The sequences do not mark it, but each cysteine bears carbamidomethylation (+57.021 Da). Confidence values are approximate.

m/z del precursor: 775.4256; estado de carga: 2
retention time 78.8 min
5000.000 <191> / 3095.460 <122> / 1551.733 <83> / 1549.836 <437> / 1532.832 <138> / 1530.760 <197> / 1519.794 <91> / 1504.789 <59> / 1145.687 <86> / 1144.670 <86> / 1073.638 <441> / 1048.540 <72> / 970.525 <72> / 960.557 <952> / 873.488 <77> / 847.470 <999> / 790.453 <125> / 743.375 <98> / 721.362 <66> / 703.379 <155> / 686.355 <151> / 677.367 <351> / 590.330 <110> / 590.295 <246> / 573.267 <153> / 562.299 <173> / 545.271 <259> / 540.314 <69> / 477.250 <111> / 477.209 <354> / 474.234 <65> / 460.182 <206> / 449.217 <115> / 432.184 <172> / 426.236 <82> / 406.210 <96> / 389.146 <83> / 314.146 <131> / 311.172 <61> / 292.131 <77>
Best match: YGANAILGISIAVCK [confident]
Mods: only the fixed ones; Calculated monoisotopic mass: 1548.8334 Da; Intensity explained: 75%; Bond coverage: 10 of 14; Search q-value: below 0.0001; Precursor neutral mass: 1548.837 Da; Residues the ladder does not order: Y1-A3, V13-K15
Fragment ions:
5000.000 <191> <unassigned> / 3095.460 <122> <unassigned> / 1551.733 <83> <unassigned> / 1549.836 <437> <prec> / 1532.832 <138> <unassigned> / 1530.760 <197> <unassigned> / 1519.794 <91> <unassigned> / 1504.789 <59> <unassigned> / 1145.687 <86> <unassigned> / 1144.670 <86> <y(11)> / 1073.638 <441> <y(10)> / 1048.540 <72> <unassigned> / 970.525 <72> <unassigned> / 960.557 <952> <y(9)> / 873.488 <77> <b(9)> / 847.470 <999> <y(8)> / 790.453 <125> <y(7)> / 743.375 <98> <b(8)-NH3> / 721.362 <66> <unassigned> / 703.379 <155> <b(7)> / 686.355 <151> <b(7)-NH3> / 677.367 <351> <y(6)> / 590.330 <110> <y(5)> / 590.295 <246> <b(6)> / 573.267 <153> <b(6)-NH3> / 562.299 <173> <a(6)> / 545.271 <259> <unassigned> / 540.314 <69> <unassigned> / 477.250 <111> <y(4)> / 477.209 <354> <b(5)> / 474.234 <65> <unassigned> / 460.182 <206> <b(5)-NH3> / 449.217 <115> <a(5)> / 432.184 <172> <unassigned> / 426.236 <82> <unassigned> / 406.210 <96> <y(3)> / 389.146 <83> <b(4)-NH3> / 314.146 <131> <internal GANA> / 311.172 <61> <unassigned> / 292.131 <77> <b(3)>

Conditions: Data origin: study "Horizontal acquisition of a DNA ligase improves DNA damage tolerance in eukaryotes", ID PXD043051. Organism of origin: Adineta vaga. Sample conditions: material: whole animal soluble protein extract. Cleavage enzyme: trypsin. The mass spectrometer used for acquisition was timsTOF Pro.